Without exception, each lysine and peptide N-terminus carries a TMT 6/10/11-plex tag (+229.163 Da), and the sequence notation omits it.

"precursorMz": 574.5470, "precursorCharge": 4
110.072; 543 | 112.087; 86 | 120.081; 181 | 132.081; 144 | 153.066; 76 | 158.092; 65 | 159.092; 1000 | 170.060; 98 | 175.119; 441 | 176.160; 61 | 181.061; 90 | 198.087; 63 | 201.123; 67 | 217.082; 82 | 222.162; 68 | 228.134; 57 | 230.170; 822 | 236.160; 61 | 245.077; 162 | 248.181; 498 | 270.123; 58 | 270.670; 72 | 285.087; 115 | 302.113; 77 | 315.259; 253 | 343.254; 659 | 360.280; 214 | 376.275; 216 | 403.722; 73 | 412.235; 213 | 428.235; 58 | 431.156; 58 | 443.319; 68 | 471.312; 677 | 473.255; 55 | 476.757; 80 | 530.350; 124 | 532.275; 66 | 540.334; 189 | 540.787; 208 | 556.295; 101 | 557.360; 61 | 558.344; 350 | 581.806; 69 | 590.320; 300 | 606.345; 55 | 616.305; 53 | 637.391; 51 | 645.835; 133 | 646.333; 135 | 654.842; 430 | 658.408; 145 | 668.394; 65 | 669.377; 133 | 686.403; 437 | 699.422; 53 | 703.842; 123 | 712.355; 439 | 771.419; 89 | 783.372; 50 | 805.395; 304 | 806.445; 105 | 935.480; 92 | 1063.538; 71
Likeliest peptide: IQSQWDEVQEHLQNRR
Chance of being right: 99%
Elemental formula: C95[13C]4H156N31[15N]O31
Calculated mass: 2294.1719 Da
Precursor mass error: -5.7 ppm
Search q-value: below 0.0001
Protein match: Dystrophin (DMD, A0A9L0RJK9)
Position in protein: 2692-2707
Order not fixed by the main ion series: L12-R15
Fragment assignments: 110.072 imm. H, 112.087 imm. R-NH3, 158.092 y1-NH3, 159.092 imm. W, 175.119 y1, 217.082 internal DE-CO, 228.134 internal VQ, 230.170 whole tag, 245.077 internal DE, 302.113 internal WD, 315.259 a1, 343.254 b1, 403.722 y6-NH3++, 412.235 y6++, 428.235 y3-NH3, 431.156 internal WDE, 443.319 a2, 471.312 b2, 476.757 y7++, 530.350 a3, 532.275 y8-NH3++, 540.334 b3-H2O, 540.787 y8++, 556.295 y4-NH3, 558.344 b3, 581.806 y9-NH3++, 590.320 y9++, 645.835 y10-H2O++, 646.333 y10-NH3++, 654.842 y10++, 658.408 a4, 668.394 b4-H2O, 669.377 b4-NH3, 686.403 b4, 703.842 y11-NH3++, 712.355 y11++, 805.395 b11++, 806.445 y6-NH3, 935.480 y7-NH3, 1063.538 y8-NH3

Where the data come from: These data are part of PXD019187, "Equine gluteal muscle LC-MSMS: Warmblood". Organism(s): Equus caballus. Recorded for this sample: strain: Warmblood; material: gluteus medius muscle; mixed groups: myofibrillar myopathy and control horses in one TMT10 set; extract: RIPA buffer protein extract, tryptic peptides. Protease used: trypsin. Measured on Q Exactive HF.